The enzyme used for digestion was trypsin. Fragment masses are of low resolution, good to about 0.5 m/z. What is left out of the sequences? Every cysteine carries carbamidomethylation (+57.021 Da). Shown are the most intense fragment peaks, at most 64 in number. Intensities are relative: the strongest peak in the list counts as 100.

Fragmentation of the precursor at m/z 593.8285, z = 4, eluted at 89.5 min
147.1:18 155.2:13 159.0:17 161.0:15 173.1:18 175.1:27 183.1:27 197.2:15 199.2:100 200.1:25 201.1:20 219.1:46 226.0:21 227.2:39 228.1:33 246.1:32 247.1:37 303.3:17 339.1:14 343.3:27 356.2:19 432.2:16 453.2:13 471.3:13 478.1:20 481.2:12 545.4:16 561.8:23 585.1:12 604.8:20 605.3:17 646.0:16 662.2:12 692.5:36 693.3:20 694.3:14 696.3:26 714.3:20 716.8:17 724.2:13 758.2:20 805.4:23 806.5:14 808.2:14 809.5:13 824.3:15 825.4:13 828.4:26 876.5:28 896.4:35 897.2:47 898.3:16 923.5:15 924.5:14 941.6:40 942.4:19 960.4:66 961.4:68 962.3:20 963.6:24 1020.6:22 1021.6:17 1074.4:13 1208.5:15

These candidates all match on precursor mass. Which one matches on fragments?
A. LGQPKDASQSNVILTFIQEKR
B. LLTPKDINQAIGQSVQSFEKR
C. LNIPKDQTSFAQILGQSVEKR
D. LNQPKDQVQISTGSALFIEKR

Pick D, LNQPKDQVQISTGSALFIEKR. b and y ions matched to peaks: 7 for A, 6 for B, 6 for C and 19 for D.

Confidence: 99%
Assignments: y1 = 175.1 | b4(2+) = 227.2 | y2 = 303.3 | b3-17 = 339.1 | b3 = 356.2 | y3 = 432.2 | b4 = 453.2 | y4 = 545.4 | y11(2+) = 604.8 | y5 = 692.5 | y5 isotope = 693.3 | b6 = 696.3 | y6 = 805.4 | y6 isotope = 806.5 | b7 = 824.3 | y7 = 876.5 | y16(2+) = 896.4 | b8 = 923.5 | y17(2+) = 960.4 | y8 = 963.6 | y9 = 1020.6 | y9 isotope = 1021.6 | y11 = 1208.5